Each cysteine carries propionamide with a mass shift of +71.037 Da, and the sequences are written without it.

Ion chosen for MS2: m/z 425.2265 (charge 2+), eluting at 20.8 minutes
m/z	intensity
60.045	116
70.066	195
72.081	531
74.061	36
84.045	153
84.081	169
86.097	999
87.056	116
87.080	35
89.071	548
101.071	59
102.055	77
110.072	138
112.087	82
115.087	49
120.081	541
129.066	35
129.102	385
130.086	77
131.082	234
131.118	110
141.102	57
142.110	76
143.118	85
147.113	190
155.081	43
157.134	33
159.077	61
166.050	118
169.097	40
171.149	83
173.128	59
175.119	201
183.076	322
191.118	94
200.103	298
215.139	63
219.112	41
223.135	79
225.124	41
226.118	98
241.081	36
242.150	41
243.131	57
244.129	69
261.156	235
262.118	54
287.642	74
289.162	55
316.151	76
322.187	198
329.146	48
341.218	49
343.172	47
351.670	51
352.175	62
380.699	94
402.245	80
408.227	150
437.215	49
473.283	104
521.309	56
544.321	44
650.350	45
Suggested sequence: AQEIFNK (0.99)
Mods: none; Monoisotopic mass: 848.4392 Da; Explained intensity: 48%; Bonds covered: 5 of 6; Source protein: Voltage-dependent calcium channel subunit alpha-2/delta-1 (CACNA2D1, P54289); Location: 369-375; Stretches of unproven order: A1-Q2
Fragment matches: 147.113 y1, 261.156 y2, 408.227 y3, 521.309 y4, 650.350 y5, 200.103 b2, 329.146 b3, 129.102 y1-18, 130.086 y1-17, 244.129 y2-17, 380.699 y6-18(2+), 183.076 b2-17, 84.045 Imm-E-18, 84.081 Imm-K-17, 86.097 Imm-L/I, 87.056 Imm-N, 101.071 Imm-Q, 102.055 Imm-E, 120.081 Imm-F

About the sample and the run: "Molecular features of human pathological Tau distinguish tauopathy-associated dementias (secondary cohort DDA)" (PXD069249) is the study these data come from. Sample source (organism): Homo sapiens. Proteins were proteolysed with trypsin. The measurements used Q Exactive HF as the mass spectrometer and HCD for fragmentation.